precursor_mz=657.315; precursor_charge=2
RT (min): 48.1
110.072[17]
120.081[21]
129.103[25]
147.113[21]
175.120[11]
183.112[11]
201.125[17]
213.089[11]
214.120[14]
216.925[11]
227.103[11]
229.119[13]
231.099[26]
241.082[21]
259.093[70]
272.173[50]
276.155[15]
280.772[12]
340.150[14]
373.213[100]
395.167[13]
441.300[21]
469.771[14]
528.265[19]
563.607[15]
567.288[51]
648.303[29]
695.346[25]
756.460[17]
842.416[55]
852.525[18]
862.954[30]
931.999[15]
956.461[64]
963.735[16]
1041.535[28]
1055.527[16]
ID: EEVNFQGHPEK
Reliability: 0.99
Modified residues: none | Calculated mass: 1312.6048 Da | Stretches of unproven order: G7-H8
Labelled peaks:
110.072[17] = immonium H
120.081[21] = immonium F
129.103[25] = y1-18
147.113[21] = y1
175.120[11] = ?
183.112[11] = ?
201.125[17] = EV-28 internal
213.089[11] = ?
214.120[14] = VN internal
216.925[11] = ?
227.103[11] = PE internal
229.119[13] = EV internal
231.099[26] = a2
241.082[21] = b2-18
259.093[70] = b2
272.173[50] = ?
276.155[15] = y2
280.772[12] = ?
340.150[14] = b3-18
373.213[100] = y3
395.167[13] = ?
441.300[21] = ?
469.771[14] = ?
528.265[19] = y9^2+
563.607[15] = ?
567.288[51] = y5
648.303[29] = parent-18^2+
695.346[25] = y6
756.460[17] = ?
842.416[55] = y7
852.525[18] = ?
862.954[30] = ?
931.999[15] = ?
956.461[64] = y8
963.735[16] = ?
1041.535[28] = ?
1055.527[16] = y9

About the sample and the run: The sample was taken from Homo sapiens. Fragmentation = HCD.